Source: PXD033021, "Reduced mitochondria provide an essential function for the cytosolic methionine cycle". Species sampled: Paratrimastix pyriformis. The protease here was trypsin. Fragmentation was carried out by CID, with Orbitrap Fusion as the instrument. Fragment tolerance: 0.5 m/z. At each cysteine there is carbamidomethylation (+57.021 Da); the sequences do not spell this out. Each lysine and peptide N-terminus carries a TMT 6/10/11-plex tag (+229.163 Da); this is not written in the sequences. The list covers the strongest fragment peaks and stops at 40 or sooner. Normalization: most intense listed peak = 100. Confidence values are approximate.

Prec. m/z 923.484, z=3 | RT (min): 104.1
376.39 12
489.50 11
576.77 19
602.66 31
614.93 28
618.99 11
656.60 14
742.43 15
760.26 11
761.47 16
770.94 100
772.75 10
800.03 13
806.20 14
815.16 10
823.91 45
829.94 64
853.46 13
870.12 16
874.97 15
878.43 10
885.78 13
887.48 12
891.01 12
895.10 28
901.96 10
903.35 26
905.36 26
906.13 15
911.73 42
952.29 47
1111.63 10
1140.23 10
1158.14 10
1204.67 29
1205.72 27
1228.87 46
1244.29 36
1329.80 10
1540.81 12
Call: APTDPAAEEAEQTPNNTQ[Deamidated]ALLK (prob. 0.65); APTDPAAEEAEQTPNN[Deamidated]TQALLK (prob. 0.10); APTDPAAEEAEQTPN[Deamidated]NTQALLK (prob. 0.10)
Source protein: E3 ubiquitin-protein ligase HERC2 (PAPYR_6903, A0ABQ8UH86)
Position in protein: 473-494
Species: Paratrimastix pyriformis
Observed mass: 2767.430 Da
Peak assignments (top candidate):
376.39	y1
489.50	y2
602.66	y3
1228.87	y9
614.93	y9^2
1329.80	y10
829.94	y13^2
853.46	b7
1111.63	b9
1540.81	b13
770.94	b13^2
656.60	b11^2 or y4-17